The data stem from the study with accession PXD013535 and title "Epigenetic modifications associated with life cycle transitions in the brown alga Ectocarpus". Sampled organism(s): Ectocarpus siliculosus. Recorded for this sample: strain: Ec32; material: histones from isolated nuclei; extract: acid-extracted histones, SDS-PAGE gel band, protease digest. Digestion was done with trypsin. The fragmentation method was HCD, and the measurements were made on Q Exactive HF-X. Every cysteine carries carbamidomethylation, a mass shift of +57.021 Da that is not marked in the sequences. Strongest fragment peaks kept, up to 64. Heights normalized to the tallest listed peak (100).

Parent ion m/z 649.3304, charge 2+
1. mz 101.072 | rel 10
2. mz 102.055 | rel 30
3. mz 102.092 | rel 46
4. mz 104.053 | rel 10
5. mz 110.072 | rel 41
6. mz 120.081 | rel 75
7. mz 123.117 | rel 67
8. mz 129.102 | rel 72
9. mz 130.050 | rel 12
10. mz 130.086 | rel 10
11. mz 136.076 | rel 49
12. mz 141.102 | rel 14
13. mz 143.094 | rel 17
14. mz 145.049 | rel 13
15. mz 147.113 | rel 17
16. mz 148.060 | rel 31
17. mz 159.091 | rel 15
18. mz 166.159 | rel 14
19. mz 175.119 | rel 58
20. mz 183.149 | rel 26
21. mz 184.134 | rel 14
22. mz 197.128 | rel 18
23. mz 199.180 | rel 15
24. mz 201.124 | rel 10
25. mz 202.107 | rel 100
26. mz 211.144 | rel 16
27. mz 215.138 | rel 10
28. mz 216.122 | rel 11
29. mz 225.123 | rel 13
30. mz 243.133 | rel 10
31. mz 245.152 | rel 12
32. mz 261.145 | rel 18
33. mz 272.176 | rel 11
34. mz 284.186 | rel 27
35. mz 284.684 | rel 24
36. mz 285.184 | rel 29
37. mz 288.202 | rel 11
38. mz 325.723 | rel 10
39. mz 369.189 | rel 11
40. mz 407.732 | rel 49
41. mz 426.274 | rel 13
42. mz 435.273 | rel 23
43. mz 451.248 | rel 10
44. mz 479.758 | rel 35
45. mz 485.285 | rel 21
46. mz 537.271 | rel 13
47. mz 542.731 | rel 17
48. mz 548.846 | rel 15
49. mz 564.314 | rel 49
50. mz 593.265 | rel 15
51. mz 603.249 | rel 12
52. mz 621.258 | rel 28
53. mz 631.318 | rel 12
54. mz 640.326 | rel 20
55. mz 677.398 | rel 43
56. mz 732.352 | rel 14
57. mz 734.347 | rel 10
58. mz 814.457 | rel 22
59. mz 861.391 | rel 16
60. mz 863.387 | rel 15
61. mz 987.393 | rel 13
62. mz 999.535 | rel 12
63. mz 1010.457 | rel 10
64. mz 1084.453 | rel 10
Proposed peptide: (-17.03)-QLDGSHIEFLR
Probability correct: 0.99
Modified residues: cyclisation to pyroglutamate on the N-terminus | Molecular formula: C58H88N16O18 | Calculated mass: 1296.6463 Da | Error: -0.0 ppm | Explained intensity: 41% | Precursor neutral mass: 1296.646 Da | Order not shown by the fragments: Q1-L2
Fragment matches: 101.07 is immonium Q, 102.06 is immonium E, 110.07 is immonium H, 120.08 is immonium F, 175.12 is y1, 197.13 is a2, 225.12 is b2, 288.20 is y2, 407.73 is y6(2+), 435.27 is y3, 451.25 is y7(2+), 479.76 is y8(2+), 537.27 is y9(2+), 564.31 is y4, 593.27 is a6, 603.25 is b6-18, 621.26 is b6, 640.33 is precursor-18(2+), 677.40 is y5, 734.35 is b7, 814.46 is y6, 863.39 is b8, 1010.46 is b9